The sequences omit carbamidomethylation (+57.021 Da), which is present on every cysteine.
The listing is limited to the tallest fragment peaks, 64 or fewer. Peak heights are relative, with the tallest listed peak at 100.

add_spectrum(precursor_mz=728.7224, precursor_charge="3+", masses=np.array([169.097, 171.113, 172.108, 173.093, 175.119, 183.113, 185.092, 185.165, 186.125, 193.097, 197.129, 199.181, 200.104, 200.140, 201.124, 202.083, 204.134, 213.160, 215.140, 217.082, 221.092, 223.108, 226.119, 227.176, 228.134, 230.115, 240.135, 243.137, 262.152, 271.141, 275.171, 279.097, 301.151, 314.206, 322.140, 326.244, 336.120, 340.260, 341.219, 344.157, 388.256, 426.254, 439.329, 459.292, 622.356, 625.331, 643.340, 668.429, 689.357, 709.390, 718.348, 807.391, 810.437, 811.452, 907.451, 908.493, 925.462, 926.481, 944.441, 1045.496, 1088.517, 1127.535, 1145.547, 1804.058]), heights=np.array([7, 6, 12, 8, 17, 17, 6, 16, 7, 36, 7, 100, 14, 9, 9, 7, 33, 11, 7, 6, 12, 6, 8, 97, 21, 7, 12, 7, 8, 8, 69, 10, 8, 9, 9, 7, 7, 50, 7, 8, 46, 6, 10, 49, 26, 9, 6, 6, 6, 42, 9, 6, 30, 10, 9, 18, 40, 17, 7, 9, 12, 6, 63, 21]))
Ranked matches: no reliable match
Precursor neutral mass: 2183.145 Da

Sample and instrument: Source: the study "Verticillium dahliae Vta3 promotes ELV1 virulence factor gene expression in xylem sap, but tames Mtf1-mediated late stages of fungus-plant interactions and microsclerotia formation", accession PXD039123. Source organism: Verticillium dahliae JR2. The study examines how the transcription factor Vta3 of the tomato wilt fungus Verticillium dahliae controls virulence genes and the regulator Mtf1. For proteomics, GFP-Trap pull-downs from the wild type, a free-GFP strain and a Vta3-GFP strain tested whether Mtf1 co-purifies with Vta3. Conditions of this sample: strain: JR2; material: mycelium; medium: potato dextrose medium; time: 5 days growth; extract: GFP-Trap pull-down eluate. The enzyme used for digestion was trypsin. The instrument used was Q Exactive HF. Charge deconvolution was applied to those fragments whose charge was readable.